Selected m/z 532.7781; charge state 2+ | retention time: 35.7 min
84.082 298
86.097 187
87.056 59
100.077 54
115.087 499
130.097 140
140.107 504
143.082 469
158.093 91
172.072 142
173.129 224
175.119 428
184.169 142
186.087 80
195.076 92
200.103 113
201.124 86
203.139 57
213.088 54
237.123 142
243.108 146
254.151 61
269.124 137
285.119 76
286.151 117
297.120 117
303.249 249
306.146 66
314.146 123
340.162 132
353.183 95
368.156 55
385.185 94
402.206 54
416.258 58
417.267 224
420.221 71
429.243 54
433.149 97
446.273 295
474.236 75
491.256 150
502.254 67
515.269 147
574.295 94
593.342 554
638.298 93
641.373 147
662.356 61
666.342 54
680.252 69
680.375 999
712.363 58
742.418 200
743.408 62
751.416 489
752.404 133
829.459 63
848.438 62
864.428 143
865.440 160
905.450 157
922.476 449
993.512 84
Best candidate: AAGNASFSK[Propionyl]R
Reliability: 0.90
PTMs: propionylation on K9 | Elemental formula: C45H73N15O15 | Calculated mass: 1063.5411 Da | Precursor mass error: +0.6 ppm | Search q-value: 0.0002 | Protein's organism: Homo sapiens | Measured neutral mass: 1063.542 Da | Order not shown by the fragments: S8-K9
Identified fragments: y5 (680.375) | y4 (593.342) | a2 (115.087) | y6 (751.416) | b2 (143.082) | y8 (922.476) | y1 (175.119) | y3 (446.273) | y8-NH3 (905.450) | int. AGN (243.108) | int. GN (172.072) | b4 (314.146) | a4 (286.151) | b4-NH3 (297.120) | b3 (200.103) | b5 (385.185) | y1-NH3 (158.093) | y9 (993.512) | int. NA (186.087) | int. ASF (306.146) | y7-NH3 (848.438) | y5-H2O (662.356) | N immonium (87.056) | b5-NH3 (368.156) | y3-NH3 (429.243)

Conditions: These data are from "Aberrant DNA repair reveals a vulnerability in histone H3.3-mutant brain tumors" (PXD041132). Source organism: Homo sapiens. The sample: strain: U2OS; material: cells (histone gel bands from total extract). The proteins had been digested by trypsin. Instrument and fragmentation method: Q Exactive HF, HCD.